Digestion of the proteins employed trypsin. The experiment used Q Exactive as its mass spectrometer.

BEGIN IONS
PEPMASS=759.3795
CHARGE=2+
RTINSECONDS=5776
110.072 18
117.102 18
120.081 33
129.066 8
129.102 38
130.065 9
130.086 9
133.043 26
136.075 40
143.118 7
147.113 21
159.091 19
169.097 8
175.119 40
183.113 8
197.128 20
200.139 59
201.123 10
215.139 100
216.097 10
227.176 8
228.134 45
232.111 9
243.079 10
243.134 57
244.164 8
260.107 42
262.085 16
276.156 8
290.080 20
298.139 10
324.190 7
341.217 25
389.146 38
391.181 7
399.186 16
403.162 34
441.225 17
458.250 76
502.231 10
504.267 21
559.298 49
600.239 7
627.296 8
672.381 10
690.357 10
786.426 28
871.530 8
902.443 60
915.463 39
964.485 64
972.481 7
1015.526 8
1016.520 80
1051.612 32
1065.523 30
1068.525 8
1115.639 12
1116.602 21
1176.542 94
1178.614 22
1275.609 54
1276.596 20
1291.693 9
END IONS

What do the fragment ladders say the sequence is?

Precursor neutral mass is 1516.744 Da (m/z 759.3795, charge state 2+).

y fragments, read from the C-terminus, starting with one water and one proton (19.018):
y1 175.119: +156.101 = R
y3 458.250: +283.131 = a gap consistent with P + W
y4 559.298: +101.048 = T
y5 672.381: +113.083 = L/I
y6 786.426: +114.045 = N
y7 915.463: +129.037 = E
y8 1016.520: +101.057 = T
y9 1176.542: +160.022 = C(+57.02)
y10 1275.609: +99.067 = V
What remains between the final y ion and the whole peptide (MH+)? 242.14 = a gap consistent with E + L/I, or K + N

b ladder from the N-terminus, baseline proton = 1.007:
b2 243.134: +242.127 = a gap consistent with E + L/I, or K + N
b4 502.231: +259.097 = a gap consistent with C(+57.02) + V, or M + Q

These steps get as far as <gap 242.127>VC[Carbamidomethyl]TENLT<gap 283.131>R, leaving the gaps open. L is written for L/I.

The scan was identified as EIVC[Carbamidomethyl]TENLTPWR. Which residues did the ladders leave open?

The gap of 242.127 is EI, calculated 242.127.
The gap of 283.131 is PW, calculated 283.132.
The peptide's calculated mass is 1516.734 Da.

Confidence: fairly confident
Assignments: 215.139 a2 | 1176.542 y9 | 1016.520 y8 | 458.250 y3 | 200.139 internal NL-CO | 243.134 b2 | 1275.609 y10 | 559.298 y4 | 228.134 internal NL | 260.107 internal VC[Carbamidomethyl] | 175.119 y1 | 915.463 y7 | 786.426 y6 | 133.043 imm C(cam) | 159.091 imm W | 441.225 y3-NH3 | 262.085 internal C[Carbamidomethyl]T | 502.231 b4 | 672.381 y5 | 232.111 internal VC[Carbamidomethyl]-CO | 324.190 b3-H2O